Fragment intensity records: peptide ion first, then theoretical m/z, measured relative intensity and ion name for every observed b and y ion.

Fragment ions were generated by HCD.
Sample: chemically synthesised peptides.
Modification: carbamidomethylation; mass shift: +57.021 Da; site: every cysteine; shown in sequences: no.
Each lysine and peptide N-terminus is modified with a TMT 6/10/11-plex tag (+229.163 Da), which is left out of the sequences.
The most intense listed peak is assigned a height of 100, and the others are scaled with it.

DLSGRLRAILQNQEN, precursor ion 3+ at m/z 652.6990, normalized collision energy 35
912.518 12 (b14^2),
847.997 25 (b13^2),
806.450 38 (y14^2),
783.968 88 (b12^2),
726.946 75 (b11^2),
662.917 62 (b10^2),
606.375 38 (b9^2),
514.314 38 (b7^2),
458.281 12 (b2),
379.722 38 (b5^2),
345.197 75 (b1),
262.103 12 (y2),
133.061 100 (y1)

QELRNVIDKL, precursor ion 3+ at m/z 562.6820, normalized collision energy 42
1197.679 6 (b8),
1082.652 2 (b7),
969.568 3 (b6),
930.582 11 (y6),
870.500 2 (b5),
816.539 9 (y5),
756.457 17 (b4),
717.471 36 (y4),
664.909 8 (y9^2),
604.387 64 (y3),
599.343 100 (b8^2),
543.845 14 (y7^2),
541.830 9 (b7^2),
489.360 100 (y2),
487.271 88 (b2),
485.288 12 (b6^2),
435.753 24 (b5^2),
378.732 35 (b4^2),
359.239 5 (y4^2),
358.229 44 (b1),
132.102 4 (y1)

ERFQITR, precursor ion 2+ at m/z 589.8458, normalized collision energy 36
903.525 7 (b5),
820.479 6 (y6),
790.441 8 (b4),
664.378 19 (y5),
662.382 7 (b3),
517.309 7 (y4),
515.314 10 (b2),
502.790 19 (b6^2),
452.266 4 (b5^2),
410.743 26 (y6^2),
395.724 5 (b4^2),
359.213 13 (b1),
276.167 9 (y2),
175.119 100 (y1)

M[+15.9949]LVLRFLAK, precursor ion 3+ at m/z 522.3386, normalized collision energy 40
707.465 52 (y4),
702.442 4 (b4),
594.905 32 (y8^2),
589.358 14 (b3),
560.397 45 (y3),
538.363 18 (y7^2),
503.309 2 (b6^2),
490.290 11 (b2),
488.829 8 (y6^2),
447.313 100 (y2),
432.287 5 (y5^2),
429.775 4 (b5^2),
377.206 8 (b1),
376.276 48 (y1),
280.702 1 (y3^2)

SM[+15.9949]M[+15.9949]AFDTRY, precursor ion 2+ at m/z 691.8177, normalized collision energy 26
944.406 33 (b6),
829.379 2 (b5),
772.362 2 (y6),
682.310 2 (b4),
601.281 5 (b8^2),
464.238 1 (b2),
439.230 100 (y3),
338.182 1 (y2),
317.202 2 (b1)

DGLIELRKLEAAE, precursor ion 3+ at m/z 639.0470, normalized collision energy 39
1158.704 2 (y8),
1026.615 2 (b7),
889.519 5 (y6),
870.513 14 (b6),
785.972 33 (y12^2),
757.429 52 (b5),
700.919 3 (y10^2),
644.377 2 (y9^2),
628.387 42 (b4),
579.856 100 (y8^2),
523.314 3 (y7^2),
515.303 49 (b3),
513.811 5 (b7^2),
402.219 11 (b2),
345.197 25 (b1),
290.135 2 (y3),
219.098 12 (y2),
148.060 15 (y1)

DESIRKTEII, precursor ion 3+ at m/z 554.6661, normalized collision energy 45
832.534 7 (y5),
830.457 13 (b5),
709.406 2 (b8^2),
674.356 26 (b4),
659.401 28 (y9^2),
594.879 10 (y8^2),
561.272 100 (b3),
474.240 57 (b2),
415.732 16 (b5^2),
345.197 89 (b1),
245.186 12 (y2),
132.102 25 (y1)